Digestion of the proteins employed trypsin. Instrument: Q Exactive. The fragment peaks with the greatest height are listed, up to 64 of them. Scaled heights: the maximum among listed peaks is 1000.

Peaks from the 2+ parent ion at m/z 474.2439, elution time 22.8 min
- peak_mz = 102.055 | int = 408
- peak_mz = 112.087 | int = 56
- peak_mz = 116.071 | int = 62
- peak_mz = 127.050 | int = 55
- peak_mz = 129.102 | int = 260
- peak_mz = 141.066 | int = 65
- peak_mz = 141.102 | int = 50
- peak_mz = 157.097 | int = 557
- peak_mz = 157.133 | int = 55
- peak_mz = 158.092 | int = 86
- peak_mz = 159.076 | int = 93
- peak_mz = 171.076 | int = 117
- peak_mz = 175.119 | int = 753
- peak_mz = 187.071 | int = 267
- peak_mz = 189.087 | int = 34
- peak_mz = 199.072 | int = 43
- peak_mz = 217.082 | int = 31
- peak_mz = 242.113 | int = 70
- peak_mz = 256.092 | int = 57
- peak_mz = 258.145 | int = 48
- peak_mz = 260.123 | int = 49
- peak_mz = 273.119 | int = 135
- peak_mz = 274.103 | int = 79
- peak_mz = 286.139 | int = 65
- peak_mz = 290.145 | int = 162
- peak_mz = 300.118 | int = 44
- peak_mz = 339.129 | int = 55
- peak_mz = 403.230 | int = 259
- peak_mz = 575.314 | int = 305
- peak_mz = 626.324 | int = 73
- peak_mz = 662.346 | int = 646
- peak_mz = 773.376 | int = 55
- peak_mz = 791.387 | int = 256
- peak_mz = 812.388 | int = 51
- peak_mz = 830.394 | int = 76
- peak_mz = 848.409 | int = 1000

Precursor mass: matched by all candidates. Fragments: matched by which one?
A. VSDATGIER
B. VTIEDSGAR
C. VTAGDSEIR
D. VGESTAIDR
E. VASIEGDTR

(D)

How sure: confident
Explained peaks:
102.055 → immonium E
112.087 → immonium R-NH3
129.102 → a2
157.097 → b2
158.092 → y1-NH3
159.076 → int GE-CO
171.076 → int ST-H2O
175.119 → y1
187.071 → int GE
189.087 → int ST
199.072 → int ES-H2O
217.082 → int ES
242.113 → int STA-H2O
256.092 → int GES-H2O
258.145 → a3
260.123 → int STA
273.119 → y2-NH3
274.103 → int GES
286.139 → b3
290.145 → y2
403.230 → y3
575.314 → y5
662.346 → y6
791.387 → y7
830.394 → y8-H2O
848.409 → y8